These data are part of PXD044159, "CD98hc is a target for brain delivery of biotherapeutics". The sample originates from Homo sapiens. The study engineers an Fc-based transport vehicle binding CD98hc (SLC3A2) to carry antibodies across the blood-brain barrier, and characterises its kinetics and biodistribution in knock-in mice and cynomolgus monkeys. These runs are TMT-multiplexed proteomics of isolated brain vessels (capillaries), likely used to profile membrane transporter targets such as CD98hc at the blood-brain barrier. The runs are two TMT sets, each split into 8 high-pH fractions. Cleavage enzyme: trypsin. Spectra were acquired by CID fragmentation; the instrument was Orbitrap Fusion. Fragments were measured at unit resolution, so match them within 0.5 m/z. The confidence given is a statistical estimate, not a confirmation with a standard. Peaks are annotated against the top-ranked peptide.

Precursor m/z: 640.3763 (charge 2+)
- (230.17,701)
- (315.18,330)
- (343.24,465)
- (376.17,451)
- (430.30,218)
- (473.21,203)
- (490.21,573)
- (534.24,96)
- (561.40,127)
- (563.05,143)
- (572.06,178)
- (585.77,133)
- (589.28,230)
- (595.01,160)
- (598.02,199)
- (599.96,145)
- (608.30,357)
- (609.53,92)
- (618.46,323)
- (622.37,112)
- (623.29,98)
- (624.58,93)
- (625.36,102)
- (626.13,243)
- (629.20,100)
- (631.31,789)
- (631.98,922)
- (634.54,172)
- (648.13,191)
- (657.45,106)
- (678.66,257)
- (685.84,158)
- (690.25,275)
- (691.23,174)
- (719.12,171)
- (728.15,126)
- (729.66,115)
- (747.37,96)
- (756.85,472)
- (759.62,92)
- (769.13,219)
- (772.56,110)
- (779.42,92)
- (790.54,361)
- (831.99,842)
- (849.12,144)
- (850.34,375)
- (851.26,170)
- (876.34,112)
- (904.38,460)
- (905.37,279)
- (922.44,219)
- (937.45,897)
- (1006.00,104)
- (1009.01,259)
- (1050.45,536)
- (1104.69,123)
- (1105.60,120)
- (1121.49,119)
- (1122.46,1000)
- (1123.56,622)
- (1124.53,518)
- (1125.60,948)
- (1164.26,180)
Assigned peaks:
ion	m/z
y1 +K[TMT6plex]	376.17
y2 +N	490.21
y3 +V	589.28
y4 +T	690.25
y5 +C[Carbamidomethyl]	850.34
y6 +S	937.45
b1 +[TMT6plex]-L	343.24
b2 +S	430.30
b6	904.38
y2-NH3	473.21
a1	315.18
parent-H2O(2+)	631.31
y5 13C	851.26
b6 13C	905.37
Interpretation: [TMT6plex]-LSC[Carbamidomethyl]TVNK[TMT6plex] 0.99
Theoretical neutral mass: 1278.7372 Da; Error: +0.7 ppm; Explained intensity: 30%; Protein: Vascular endothelial growth factor receptor 1 (FLT1, P17948); Protein positions: 575-581; Species: Homo sapiens